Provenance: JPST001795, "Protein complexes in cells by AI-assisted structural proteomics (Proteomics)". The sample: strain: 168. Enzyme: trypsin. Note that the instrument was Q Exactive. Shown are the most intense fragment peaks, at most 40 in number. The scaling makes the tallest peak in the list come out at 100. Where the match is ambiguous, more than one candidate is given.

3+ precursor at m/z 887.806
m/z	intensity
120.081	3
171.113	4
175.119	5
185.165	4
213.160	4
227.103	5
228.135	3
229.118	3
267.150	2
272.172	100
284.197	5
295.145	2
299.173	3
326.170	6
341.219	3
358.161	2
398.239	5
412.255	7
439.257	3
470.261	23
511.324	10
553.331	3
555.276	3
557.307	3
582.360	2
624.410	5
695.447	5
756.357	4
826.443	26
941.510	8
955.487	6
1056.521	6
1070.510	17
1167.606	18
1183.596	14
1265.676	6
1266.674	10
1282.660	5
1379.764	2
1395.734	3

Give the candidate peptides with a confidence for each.
VAIAGVLAMDPEVLVLDEPTAGLDPR, 0.99

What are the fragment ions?
| m/z | ion |
|---|---|
| 272.17 | y2+ |
| 826.44 | y8+ |
| 1167.61 | b12+ |
| 1070.51 | y10+ |
| 1183.60 | y11+ |
| 511.32 | b6+ |
| 1266.67 | b13+ |
| 941.51 | b10+ |
| 412.26 | b5+ |
| 955.49 | y9+ |
| 326.17 | internal PEV |
| 695.45 | b8+ |
| 1282.66 | y12+ |
| 175.12 | y1+ |
| 624.41 | b7+ |
| 227.10 | internal PE |
| 284.20 | b3+ |
| 213.16 | internal VL |
| 185.17 | internal VL-CO |
| 171.11 | b2+ |
| 557.31 | y5+ |
| 228.14 | internal AGV |
| 341.22 | internal IAGV |
| 1395.73 | y13+ |
| 555.28 | internal PTAGLD |
| 229.12 | internal EV |
| 439.26 | internal PEVL |
| 358.16 | internal LDE |
| 1379.76 | b14+ |

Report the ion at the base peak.
The ion y2+ accounts for m/z 272.172: the last 2 residues (PR), charge 1+.